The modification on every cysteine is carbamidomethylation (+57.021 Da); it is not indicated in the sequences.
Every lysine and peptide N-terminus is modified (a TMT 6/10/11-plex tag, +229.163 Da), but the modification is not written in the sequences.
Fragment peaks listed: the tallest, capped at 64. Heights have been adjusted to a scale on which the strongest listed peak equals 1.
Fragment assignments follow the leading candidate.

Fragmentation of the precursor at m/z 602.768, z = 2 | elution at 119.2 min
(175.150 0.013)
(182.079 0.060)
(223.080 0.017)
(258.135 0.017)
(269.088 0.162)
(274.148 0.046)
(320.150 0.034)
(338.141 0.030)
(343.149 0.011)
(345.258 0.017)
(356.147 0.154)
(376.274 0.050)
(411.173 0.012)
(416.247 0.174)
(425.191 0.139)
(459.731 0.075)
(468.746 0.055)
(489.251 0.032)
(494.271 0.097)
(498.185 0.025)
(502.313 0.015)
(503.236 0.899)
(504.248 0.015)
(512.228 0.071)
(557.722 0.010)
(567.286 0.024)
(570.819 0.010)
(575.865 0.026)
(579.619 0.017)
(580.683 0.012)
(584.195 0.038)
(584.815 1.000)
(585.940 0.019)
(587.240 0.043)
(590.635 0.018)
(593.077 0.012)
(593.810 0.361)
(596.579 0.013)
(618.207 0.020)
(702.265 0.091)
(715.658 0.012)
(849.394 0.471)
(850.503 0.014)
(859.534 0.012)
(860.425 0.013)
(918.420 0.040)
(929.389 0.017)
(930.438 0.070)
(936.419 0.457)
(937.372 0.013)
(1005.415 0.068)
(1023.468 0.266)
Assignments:
182.079 → y1
356.147 → y3
849.394 → b5
936.419 → b6
1023.468 → b7
338.141 → y3-H2O
918.420 → b6-H2O
1005.415 → b7-H2O
Proposed peptides:
1. DNQDFSSY (55%)
Neutral mass: 1203.521 Da

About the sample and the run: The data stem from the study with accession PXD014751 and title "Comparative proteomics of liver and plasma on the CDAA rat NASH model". Species: Rattus norvegicus. Experimental condition: strain: Han Wistar (RjHan:WI); time: 12 weeks on diet; diet: CDAA and CSAA animals mixed in one TMT plex. Cleavage enzyme: trypsin. Spectra were recorded on Orbitrap Fusion Lumos using CID fragmentation.